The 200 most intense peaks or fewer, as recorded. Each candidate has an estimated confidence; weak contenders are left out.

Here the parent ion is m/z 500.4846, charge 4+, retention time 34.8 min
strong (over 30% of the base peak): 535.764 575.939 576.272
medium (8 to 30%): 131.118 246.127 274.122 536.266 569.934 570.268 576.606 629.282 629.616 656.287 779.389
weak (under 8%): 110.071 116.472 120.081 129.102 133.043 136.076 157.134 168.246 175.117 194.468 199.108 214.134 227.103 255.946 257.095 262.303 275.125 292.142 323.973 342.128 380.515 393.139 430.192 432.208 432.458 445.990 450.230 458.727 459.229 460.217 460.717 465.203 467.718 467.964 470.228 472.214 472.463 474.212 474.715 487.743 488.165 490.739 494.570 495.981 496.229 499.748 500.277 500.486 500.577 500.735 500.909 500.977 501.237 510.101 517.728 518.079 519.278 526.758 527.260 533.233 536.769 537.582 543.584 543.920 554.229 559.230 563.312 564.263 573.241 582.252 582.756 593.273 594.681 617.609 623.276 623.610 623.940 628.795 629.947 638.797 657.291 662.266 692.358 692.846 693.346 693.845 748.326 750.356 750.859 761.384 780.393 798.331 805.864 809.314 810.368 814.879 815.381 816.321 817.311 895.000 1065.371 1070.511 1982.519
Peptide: IC[+57.0215]PEDKADPGHSEISSTR
Assignment confidence: 99%
Error: -1.0 ppm
Backbone bonds with an ion: 14 of 17
From protein: Chordin-like protein 2 (CHRDL2, Q6WN34)
Ions assigned:
175.117,y1 +R
450.230,y4 +SST
563.312,y5 +I
692.358,y6 +E
779.389,y7 +S
458.727,y8++ +H
1070.511,y10 +PG
535.764,y10++
593.273,y11++ +D
628.795,y12++ +A
692.846,y13++ +K
750.356,y14++ +D
814.879,y15++ +E
543.584,y15+++
575.939,y16+++ +P
432.208,y16++++
629.282,y17+++ +C[+57.0215]
472.214,y17++++
274.122,b2 +IC[+57.0215]
465.203,b8++
761.384,y7-H2O
526.758,y10-H2O++
805.864,y15-H2O++
533.233,b10-H2O++
246.127,a2
495.981,parent-H2O++++
496.229,parent-NH3++++
500.486,parent++++
199.108,PE-CO internal
227.103,PE internal
292.142,PGH internal
342.128,PED internal
430.192,DKAD internal
656.287,PEDKAD internal
110.071,Imm-H
133.043,Imm-C(cam)
275.125,b2 isotope
432.458,y16++++ isotope
459.229,y8++ isotope
472.463,y17++++ isotope
500.735,parent++++ isotope
527.260,y10-H2O++ isotope
536.266,y10++ isotope
536.769,y10++ 2nd isotope
543.920,y15+++ isotope
576.272,y16+++ isotope
576.606,y16+++ 2nd isotope
629.616,y17+++ isotope
629.947,y17+++ 2nd isotope
657.291,PEDKAD internal isotope
693.346,y13++ isotope
693.845,y13++ 2nd isotope
750.859,y14++ isotope
780.393,y7 isotope
815.381,y15++ isotope

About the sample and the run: This one is from Homo sapiens. Enzyme used for proteolysis: trypsin. Spectra were acquired by HCD fragmentation.